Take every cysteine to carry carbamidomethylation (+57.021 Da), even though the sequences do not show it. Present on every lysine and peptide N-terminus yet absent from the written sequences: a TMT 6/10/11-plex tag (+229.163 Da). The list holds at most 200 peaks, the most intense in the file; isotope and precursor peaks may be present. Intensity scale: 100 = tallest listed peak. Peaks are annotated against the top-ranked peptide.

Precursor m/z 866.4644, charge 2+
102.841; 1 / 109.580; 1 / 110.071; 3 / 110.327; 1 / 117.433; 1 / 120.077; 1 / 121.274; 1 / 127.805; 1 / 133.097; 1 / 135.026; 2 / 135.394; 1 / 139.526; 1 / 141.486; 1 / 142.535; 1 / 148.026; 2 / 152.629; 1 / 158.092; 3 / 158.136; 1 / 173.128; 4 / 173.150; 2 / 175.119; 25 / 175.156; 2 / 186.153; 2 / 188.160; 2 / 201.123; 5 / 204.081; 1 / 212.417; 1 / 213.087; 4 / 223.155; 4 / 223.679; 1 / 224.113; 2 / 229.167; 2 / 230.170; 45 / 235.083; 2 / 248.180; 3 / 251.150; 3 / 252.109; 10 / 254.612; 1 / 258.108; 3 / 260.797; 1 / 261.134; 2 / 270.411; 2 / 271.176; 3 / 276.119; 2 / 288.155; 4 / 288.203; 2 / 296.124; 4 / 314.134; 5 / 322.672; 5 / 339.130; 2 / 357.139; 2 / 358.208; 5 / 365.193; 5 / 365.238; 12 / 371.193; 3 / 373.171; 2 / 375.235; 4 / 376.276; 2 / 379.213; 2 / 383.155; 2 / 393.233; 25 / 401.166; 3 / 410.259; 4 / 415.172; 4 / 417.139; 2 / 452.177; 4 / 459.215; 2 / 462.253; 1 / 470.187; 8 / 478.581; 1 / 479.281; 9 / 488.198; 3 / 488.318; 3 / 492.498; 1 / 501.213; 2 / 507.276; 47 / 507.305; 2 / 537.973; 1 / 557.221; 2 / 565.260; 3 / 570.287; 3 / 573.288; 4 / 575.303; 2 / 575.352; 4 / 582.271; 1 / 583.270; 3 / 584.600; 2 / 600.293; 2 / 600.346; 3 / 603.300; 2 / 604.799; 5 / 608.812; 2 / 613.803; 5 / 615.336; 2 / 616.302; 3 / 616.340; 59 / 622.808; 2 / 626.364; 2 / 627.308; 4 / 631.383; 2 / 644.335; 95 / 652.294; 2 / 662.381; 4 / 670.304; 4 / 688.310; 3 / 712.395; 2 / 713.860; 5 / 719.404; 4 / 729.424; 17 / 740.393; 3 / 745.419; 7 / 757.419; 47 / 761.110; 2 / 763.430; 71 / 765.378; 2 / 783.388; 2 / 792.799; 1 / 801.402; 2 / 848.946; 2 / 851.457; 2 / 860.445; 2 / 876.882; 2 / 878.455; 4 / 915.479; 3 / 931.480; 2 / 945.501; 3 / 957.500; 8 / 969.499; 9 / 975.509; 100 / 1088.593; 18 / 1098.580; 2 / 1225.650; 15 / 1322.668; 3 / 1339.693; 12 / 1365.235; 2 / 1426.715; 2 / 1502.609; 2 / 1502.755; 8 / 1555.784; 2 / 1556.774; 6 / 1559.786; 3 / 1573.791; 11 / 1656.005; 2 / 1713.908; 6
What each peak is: 175.119 y1, 288.203 y2, 375.235 y3, 488.318 y4, 575.352 y5, 662.381 y6, 763.430 y7, 878.455 y8, 975.509 y9, 1088.593 y10, 1225.650 y11, 1339.693 y12, 393.233 b1, 507.276 b2, 644.335 b3, 757.419 b4, 969.499 b6, 622.808 b9++, 158.092 y1-NH3, 271.176 y2-NH3, 358.208 y3-NH3, 745.419 y7-H2O, 860.445 y8-H2O, 957.500 y9-H2O, 1322.668 y12-NH3, 627.308 b3-NH3, 740.393 b4-NH3, 570.287 b8-H2O++, 613.803 b9-H2O++, 1426.715 b11-H2O, 713.860 b11-H2O++, 365.238 a1, 479.281 a2, 616.340 a3, 729.424 a4, 173.128 SL-CO internal, 201.123 SL internal, 213.087 PD internal, 223.155 HI-CO internal, 224.113 NH-CO internal, 251.150 HI internal, 252.109 NH internal, 258.108 TSS-H2O internal, 276.119 TSS internal, 288.155 SSL internal, 296.124 PDT-H2O internal, 314.134 PDT internal, 365.193 NHI internal, 401.166 PDTS internal, 488.198 PDTSS internal, 110.071 immonium H, 230.170 tag ion
Top hit: YNHIPDTSSLSIR
Confidence in the match: 99%
Theoretical neutral mass: 1730.9154 Da
Intensity explained: 78%
Cleavages seen: 12 of 12
Residues the ladder does not order: none

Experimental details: The enzyme used for digestion was trypsin. The instrument used was Orbitrap Fusion Lumos.